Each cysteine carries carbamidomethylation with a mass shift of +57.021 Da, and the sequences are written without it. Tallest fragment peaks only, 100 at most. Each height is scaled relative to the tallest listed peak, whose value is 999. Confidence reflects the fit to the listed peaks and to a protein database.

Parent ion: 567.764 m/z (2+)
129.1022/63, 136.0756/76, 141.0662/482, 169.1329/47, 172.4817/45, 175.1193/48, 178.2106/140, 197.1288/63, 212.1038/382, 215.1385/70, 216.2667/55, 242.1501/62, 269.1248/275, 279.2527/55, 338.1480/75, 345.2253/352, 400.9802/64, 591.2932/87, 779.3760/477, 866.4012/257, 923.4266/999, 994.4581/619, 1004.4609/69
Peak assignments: 175.1193 is y1+ +R; 345.2253 is y3+ +GL; 591.2932 is y5+ +MD; 779.3760 is y7+ +ST; 866.4012 is y8+ +S; 923.4266 is y9+ +G; 994.4581 is y10+ +A; 141.0662 is b1+ +[Carbamyl]-P; 212.1038 is b2+ +A; 269.1248 is b3+ +G; 338.1480 is b4-H2O+
Sequence: [Carbamyl]-PAGSSTMDGLR
Confidence: fair

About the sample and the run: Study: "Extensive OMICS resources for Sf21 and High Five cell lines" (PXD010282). The study covers Spodoptera frugiperda and Trichoplusia ni. The sample: strain: High Five; material: cells; extract: tryptic peptides, high pH reversed-phase prefractionated; method: MaxQuant Andromeda peak list, HCD FTMS. Peptides were generated by digestion with trypsin. The software merged each recognised isotope cluster into one peak at charge 1.